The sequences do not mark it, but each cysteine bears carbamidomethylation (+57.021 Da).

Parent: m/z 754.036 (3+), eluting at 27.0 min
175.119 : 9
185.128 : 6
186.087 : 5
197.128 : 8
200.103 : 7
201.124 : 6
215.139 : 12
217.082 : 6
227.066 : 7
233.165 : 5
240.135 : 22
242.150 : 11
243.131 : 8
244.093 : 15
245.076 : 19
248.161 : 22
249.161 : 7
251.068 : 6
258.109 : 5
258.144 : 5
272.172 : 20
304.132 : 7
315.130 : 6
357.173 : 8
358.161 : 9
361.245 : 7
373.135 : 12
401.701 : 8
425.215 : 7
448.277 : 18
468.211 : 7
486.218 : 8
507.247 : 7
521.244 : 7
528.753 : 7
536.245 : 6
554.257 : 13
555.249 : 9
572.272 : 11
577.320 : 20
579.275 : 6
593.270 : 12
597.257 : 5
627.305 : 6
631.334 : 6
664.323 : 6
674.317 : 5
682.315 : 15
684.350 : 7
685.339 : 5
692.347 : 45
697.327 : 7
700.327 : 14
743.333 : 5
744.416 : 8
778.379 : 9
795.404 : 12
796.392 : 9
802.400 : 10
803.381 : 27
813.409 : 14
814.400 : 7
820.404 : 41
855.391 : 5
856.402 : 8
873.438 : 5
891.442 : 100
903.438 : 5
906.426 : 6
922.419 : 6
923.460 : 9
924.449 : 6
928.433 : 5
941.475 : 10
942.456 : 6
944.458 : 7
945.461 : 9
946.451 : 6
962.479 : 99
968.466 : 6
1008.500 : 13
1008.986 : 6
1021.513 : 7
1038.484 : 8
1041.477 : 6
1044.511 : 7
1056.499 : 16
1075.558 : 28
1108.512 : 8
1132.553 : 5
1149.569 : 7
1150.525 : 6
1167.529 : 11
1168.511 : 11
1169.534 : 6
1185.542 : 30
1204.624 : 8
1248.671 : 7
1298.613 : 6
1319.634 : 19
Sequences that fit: {"EKNAEQLQDELAAQDESITK": "high"}
Modifications: none
Chemical formula: C93H154N26O39
Theoretical neutral mass: 2259.0866 Da
Share of listed intensity explained: 74%
Backbone bonds with an ion: 15 of 19
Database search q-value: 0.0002
Fragment assignments: 185.128 internal LA, 186.087 internal NA, 197.128 internal IT-H2O, 200.103 internal AQ, 201.124 internal SI, 215.139 internal IT, 217.082 internal ES, 227.066 internal DE-H2O, 240.135 b2-H2O, 242.150 internal QL, 244.093 internal QD, 245.076 internal DE, 248.161 y2, 258.109 internal EQ, 258.144 b2, 315.130 internal NAE, 358.161 internal DEL, 361.245 y3, 373.135 internal QDE, 401.701 y7-H2O++, 425.215 b4-H2O, 448.277 y4, 486.218 internal LQDE, 528.753 b9++, 554.257 b5-H2O, 555.249 b5-NH3, 572.272 b5, 577.320 y5, 593.270 b10++, 682.315 b6-H2O, 685.339 b12++, 692.347 y6, 700.327 b6, 795.404 b7-H2O, 796.392 b7-NH3, 802.400 y7-H2O, 803.381 y7-NH3, 813.409 b7, 820.404 y7, 873.438 y8-H2O, 891.442 y8, 923.460 b8-H2O, 924.449 b8-NH3, 941.475 b8, 944.458 y9-H2O, 945.461 y9-NH3, 962.479 y9, 1038.484 b9-H2O, 1056.499 b9, 1075.558 y10, 1167.529 b10-H2O, 1168.511 b10-NH3, 1185.542 b10, 1204.624 y11, 1298.613 b11, 1319.634 y12

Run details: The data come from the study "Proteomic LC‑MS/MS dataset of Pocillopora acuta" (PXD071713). The biological source of the sample is Pocillopora acuta. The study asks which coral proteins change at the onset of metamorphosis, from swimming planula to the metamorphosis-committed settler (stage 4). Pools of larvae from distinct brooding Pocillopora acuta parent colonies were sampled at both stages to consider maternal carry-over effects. Sample conditions: material: whole larvae (pool of 10); time: planula larva. Digested with trypsin. Recorded with HCD fragmentation (instrument: Q Exactive HF).